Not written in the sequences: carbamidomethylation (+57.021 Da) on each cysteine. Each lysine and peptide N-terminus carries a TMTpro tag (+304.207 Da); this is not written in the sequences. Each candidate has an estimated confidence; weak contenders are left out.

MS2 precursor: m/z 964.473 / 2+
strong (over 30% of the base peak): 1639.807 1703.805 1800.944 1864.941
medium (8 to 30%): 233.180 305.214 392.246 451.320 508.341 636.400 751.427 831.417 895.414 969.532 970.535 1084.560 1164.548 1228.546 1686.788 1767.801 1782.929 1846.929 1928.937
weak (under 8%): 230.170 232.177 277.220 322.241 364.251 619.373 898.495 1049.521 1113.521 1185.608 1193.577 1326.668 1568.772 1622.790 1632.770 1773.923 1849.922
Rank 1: SM[Oxidation]GM[Oxidation]TDAFDQGK
Assignment confidence: 99%
Modified residues: oxidation on M2 and oxidation on M4; Elemental formula: C68[13C]14H132N16[15N]4O28S2; Calculated mass: 1926.9312 Da; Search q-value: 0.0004; Protein: Leukocyte elastase inhibitor (LOC103051813, A0A9F5IG69); Residues the ladder does not order: M2-M4
Peak labels:
| m/z | ion |
|---|---|
| 305.214 | tag ion |
| 364.251 | a1 |
| 392.246 | b1 |
| 451.320 | y1 |
| 508.341 | y2 |
| 619.373 | y3-NH3 |
| 636.400 | y3 |
| 751.427 | y4 |
| 895.414 | b6-CH4SO |
| 898.495 | y5 |
| 969.532 | y6 |
| 1084.560 | y7 |
| 1113.521 | b8-CH4SO |
| 1185.608 | y8 |
| 1228.546 | b9-CH4SO |

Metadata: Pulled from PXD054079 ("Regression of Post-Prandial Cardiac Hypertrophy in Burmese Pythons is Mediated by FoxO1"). The sample derives from Python bivittatus. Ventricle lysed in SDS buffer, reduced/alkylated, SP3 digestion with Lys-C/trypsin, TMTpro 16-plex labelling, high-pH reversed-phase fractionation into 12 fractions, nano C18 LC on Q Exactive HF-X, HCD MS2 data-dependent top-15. The sample: material: heart ventricle tissue; mixed: pooled feeding timepoints (TMT multiplex). Digestion of the proteins employed trypsin. Mass spectrometer: Q Exactive HF-X. Processing: isotope clusters collapsed and converted to charge 1; other peaks left as measured.